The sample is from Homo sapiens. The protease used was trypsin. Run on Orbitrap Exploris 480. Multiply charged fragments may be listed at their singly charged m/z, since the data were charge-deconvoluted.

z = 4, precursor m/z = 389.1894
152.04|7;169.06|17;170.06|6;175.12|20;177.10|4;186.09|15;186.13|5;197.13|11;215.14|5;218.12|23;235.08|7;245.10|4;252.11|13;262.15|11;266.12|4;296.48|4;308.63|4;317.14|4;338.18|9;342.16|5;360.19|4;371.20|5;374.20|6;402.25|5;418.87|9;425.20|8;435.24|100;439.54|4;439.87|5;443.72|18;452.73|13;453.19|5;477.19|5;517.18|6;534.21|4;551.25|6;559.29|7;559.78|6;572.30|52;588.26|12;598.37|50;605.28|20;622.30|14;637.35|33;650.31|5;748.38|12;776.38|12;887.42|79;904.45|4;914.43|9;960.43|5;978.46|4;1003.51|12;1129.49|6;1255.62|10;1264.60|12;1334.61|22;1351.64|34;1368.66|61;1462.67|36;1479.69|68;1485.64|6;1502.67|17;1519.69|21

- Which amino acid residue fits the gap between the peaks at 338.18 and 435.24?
  A residue mass of 97.05, that of proline (P), matches the observed gap of 97.06.

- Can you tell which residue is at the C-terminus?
  R, that is, arginine.

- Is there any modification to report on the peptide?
  No, none.

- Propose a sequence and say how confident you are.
  GQNHNVQGFHPYR, firm, 99%

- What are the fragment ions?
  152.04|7 unassigned;169.06|17 b2-NH3+;170.06|6 unassigned;175.12|20 y1+;177.10|4 unassigned;186.09|15 b2+;186.13|5 unassigned;197.13|11 unassigned;215.14|5 unassigned;218.12|23 y3++;235.08|7 unassigned;245.10|4 unassigned;252.11|13 internal NH;262.15|11 unassigned;266.12|4 unassigned;296.48|4 unassigned;308.63|4 unassigned;317.14|4 b6-NH3++;338.18|9 y2+;342.16|5 internal GFH;360.19|4 y5++;371.20|5 unassigned;374.20|6 unassigned;402.25|5 unassigned;418.87|9 y10+++;425.20|8 unassigned;435.24|100 y3+;439.54|4 unassigned;439.87|5 unassigned;443.72|18 unassigned;452.73|13 y7++;453.19|5 unassigned;477.19|5 unassigned;517.18|6 unassigned;534.21|4 b5-NH3+;551.25|6 unassigned;559.29|7 y9++;559.78|6 unassigned;572.30|52 y4+;588.26|12 unassigned;598.37|50 unassigned;605.28|20 unassigned;622.30|14 a6+;637.35|33 unassigned;650.31|5 b6+;748.38|12 unassigned;776.38|12 y6+;887.42|79 y7-NH3+;904.45|4 y7+;914.43|9 unassigned;960.43|5 unassigned;978.46|4 unassigned;1003.51|12 y8+;1129.49|6 unassigned;1255.62|10 unassigned;1264.60|12 unassigned;1334.61|22 unassigned;1351.64|34 y11-NH3+;1368.66|61 y11+;1462.67|36 unassigned;1479.69|68 y12-NH3+;1485.64|6 unassigned;1502.67|17 unassigned;1519.69|21 unassigned

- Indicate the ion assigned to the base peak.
  The annotation at m/z 435.24 is y3+, which stands for the last 3 residues (PYR), charge 1+.

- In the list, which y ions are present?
  y1, y2, y3, y4, y5, y6, y7, y8, y9, y10 and y11.

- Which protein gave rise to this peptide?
  DAZ-associated protein 1 (DAZAP1, Q96EP5), residues 394 to 406.